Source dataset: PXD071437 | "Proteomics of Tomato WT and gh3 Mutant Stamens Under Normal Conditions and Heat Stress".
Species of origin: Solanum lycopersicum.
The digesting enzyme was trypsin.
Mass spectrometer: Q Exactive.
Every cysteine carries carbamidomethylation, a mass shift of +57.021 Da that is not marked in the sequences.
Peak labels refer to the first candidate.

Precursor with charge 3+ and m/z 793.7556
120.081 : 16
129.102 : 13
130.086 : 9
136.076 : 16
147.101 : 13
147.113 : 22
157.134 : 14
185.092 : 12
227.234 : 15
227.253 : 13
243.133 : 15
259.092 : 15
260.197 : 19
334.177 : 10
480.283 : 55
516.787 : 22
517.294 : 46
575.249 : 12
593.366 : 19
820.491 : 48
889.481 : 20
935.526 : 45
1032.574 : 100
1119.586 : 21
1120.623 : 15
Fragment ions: 129.102 [y1-H2O+]; 130.086 [y1-NH3+]; 136.076 [Y immonium]; 147.113 [y1+]; 185.092 [internal SP]; 243.133 [internal IE]; 259.092 [internal EE]; 260.197 [y2+]; 334.177 [internal IGY]; 480.283 [y4+]; 516.787 [y10++]; 575.249 [b6-NH3+]; 593.366 [y5+]; 820.491 [y8+]; 889.481 [b9+]; 935.526 [y9+]; 1032.574 [y10+]
Rank 1: IGNGYSLIAIEESPDGGLIGYLK - high, 90%
Modifications: none
Chemical formula: C108H171N25O35
Theoretical neutral mass: 2378.2369 Da
Error: +3.4 ppm
Source protein: Alpha-glucosidase (LOC101256971, A0A3Q7GFG8)